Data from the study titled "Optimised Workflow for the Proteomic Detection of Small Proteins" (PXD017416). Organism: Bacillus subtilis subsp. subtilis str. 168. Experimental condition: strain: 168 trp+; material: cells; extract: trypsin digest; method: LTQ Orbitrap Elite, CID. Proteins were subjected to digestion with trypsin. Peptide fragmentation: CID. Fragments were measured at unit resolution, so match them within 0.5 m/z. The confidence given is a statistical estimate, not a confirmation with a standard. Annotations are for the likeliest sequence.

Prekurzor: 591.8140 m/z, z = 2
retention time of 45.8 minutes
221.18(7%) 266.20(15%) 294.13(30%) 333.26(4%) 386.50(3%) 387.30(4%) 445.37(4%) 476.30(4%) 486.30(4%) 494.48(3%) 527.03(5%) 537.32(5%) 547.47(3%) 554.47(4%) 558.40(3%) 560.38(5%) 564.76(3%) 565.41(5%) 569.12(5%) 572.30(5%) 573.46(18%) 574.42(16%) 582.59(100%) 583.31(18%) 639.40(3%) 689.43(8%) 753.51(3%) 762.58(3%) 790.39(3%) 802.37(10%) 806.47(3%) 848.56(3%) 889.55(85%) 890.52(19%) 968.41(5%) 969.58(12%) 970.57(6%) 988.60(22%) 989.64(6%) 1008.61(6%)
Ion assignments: a2 266.20, b2 294.13, y8^2 445.37, b4-18 476.30, b5-18 547.47, b5 565.41, parent-18^2 582.59, y6 689.43, y7 802.37, b7 806.47, y8 889.55, y8 13C 890.52, y9 988.60, y9 13C 989.64, b9 1008.61
Sequence: H(cam)VSIAQLSDR (45%); or (cam)-HVSIAQLSDR (45%)
The peaks do not settle the modification site.
Protein match: Aspartate aminotransferase (aspB, P53001)